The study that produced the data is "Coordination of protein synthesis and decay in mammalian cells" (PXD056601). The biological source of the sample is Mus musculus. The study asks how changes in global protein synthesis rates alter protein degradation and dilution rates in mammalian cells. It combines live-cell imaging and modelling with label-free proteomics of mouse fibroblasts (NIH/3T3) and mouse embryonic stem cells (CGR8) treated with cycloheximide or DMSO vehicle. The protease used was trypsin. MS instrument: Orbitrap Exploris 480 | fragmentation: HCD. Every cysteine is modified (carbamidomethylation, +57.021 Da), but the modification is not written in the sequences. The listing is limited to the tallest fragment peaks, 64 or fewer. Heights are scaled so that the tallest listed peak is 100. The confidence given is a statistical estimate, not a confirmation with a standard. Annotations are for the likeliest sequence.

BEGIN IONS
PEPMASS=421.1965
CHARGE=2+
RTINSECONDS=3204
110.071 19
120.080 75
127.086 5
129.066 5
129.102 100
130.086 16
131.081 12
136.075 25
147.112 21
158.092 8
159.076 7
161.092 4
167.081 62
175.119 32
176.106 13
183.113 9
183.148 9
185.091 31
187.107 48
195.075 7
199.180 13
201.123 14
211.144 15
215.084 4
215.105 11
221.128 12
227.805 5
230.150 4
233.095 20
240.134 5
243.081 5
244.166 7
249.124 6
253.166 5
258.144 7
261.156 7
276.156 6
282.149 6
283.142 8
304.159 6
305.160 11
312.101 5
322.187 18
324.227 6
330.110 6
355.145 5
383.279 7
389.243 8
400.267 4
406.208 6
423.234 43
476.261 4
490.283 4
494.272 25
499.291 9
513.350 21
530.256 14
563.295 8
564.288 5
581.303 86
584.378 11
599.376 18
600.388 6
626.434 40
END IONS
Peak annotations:
120.080  F immonium
158.092  y1-17
175.119  y1
233.095  a2
243.081  b2-18
282.149  y5-18^2
305.160  y2-17
322.187  y2
330.110  b3-18
406.208  y3-17
423.234  y3
476.261  y4-18
494.272  y4
563.295  y5-18
581.303  y5
Peptide matches:
  EMSATFR - very strong, 99%
Modified residues: none
Chemical formula: C35H56N10O12S
Mass error: -1.8 ppm
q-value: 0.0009
From protein: Lysophosphatidic acid receptor 1 (Lpar1, P61793)
Order taken from the database: E1-M2